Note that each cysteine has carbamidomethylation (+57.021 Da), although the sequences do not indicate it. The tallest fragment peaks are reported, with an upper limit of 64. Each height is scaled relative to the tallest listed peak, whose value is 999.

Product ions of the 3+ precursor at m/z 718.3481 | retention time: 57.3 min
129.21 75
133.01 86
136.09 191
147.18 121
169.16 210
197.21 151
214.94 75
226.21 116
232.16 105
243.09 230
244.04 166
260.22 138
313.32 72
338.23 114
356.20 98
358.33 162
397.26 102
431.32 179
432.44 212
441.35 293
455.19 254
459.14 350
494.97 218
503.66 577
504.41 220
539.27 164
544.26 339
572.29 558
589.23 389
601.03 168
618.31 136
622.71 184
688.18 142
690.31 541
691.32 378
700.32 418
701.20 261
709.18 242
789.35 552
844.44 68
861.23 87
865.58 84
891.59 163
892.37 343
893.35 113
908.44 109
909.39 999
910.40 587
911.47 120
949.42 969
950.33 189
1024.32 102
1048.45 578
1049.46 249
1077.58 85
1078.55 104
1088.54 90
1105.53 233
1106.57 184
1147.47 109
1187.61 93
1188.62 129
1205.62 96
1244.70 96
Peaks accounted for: 129.21 (y1-H2O); 136.09 (imm. Y); 147.18 (y1); 226.21 (y2-H2O); 455.19 (b9^2); 503.66 (b10^2); 544.26 (b11-H2O^2); 589.23 (y5); 618.31 (b6); 622.71 (y11^2); 690.31 (y6); 789.35 (y7); 865.58 (y16^2); 892.37 (b9-NH3); 893.35 (b9-NH3 13C); 909.39 (b9); 910.40 (b9 13C); 949.42 (y8); 950.33 (y8 13C); 1048.45 (y9); 1049.46 (y9 13C); 1105.53 (b11); 1106.57 (b11 13C); 1147.47 (y10); 1244.70 (y11)
Sequence: QSAHPPAGYPVVCVTACNPK
Probability correct: 99%
PTMs: only the fixed ones
Chemical formula: C93H145N27O28S2
Error: +1.4 ppm
Bond coverage: 10 of 19
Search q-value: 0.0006
Source protein: FRAS1-related extracellular matrix protein 2a isoform X1 (frem2a, A0ACD6B5C5)
Measured neutral mass: 2152.022 Da
Residues the ladder does not order: Q1-H4, A7-Y9, A16-P19

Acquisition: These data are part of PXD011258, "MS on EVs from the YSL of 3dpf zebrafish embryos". Source species: Danio rerio. Recorded for this sample: material: extracellular vesicles. The enzyme used for digestion was trypsin. The fragmentation method was HCD, and the measurements were made on LTQ Orbitrap. The fragment scans are low resolution (about ±0.5 m/z).